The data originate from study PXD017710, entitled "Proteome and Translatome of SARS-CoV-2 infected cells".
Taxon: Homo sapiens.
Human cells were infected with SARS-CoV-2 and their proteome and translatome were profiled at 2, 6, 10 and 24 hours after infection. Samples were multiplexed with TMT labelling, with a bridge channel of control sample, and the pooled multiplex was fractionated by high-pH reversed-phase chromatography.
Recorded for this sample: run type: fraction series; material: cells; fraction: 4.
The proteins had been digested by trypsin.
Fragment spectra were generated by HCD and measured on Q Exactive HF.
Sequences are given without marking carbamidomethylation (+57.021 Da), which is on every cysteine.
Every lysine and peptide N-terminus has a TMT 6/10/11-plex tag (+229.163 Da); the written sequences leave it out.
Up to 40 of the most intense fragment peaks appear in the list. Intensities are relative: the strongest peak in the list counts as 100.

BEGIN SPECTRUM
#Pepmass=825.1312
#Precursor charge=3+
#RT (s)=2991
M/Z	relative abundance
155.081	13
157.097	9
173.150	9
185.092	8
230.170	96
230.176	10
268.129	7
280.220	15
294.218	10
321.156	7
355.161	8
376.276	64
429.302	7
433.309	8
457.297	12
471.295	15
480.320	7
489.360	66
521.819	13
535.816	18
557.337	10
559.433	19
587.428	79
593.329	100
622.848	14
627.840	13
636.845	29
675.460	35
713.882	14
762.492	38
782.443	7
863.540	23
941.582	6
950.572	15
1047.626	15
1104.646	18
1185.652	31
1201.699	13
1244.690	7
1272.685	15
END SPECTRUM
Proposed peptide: KPQEEDSPGPSTSSVLK
Posterior probability: 99%
Chemical formula: C99[13C]12H184N23[15N]3O36 | Monoisotopic mass: 2472.3680 Da | Precursor error: +1.5 ppm | Share of listed intensity explained: 86% | From protein: Selenoprotein S (SELENOS, Q9BQE4) | Location: 134-150 | Species: Homo sapiens | Observed mass: 2472.372 Da
Assignments:
internal PG: 155.081
internal SP-CO: 157.097
internal SP: 185.092
intact tag: 230.170
b1²⁺: 294.218
internal PQE: 355.161
y1: 376.276
b4²⁺: 471.295
y2: 489.360
b5²⁺: 535.816
a1: 559.433
b1: 587.428
b6²⁺: 593.329
b7-H2O²⁺: 627.840
b7²⁺: 636.845
y4: 675.460
b9²⁺: 713.882
y5: 762.492
y6: 863.540
b4: 941.582
y7: 950.572
y8: 1047.626
y9: 1104.646
b6: 1185.652
y10: 1201.699
a7: 1244.690
b7: 1272.685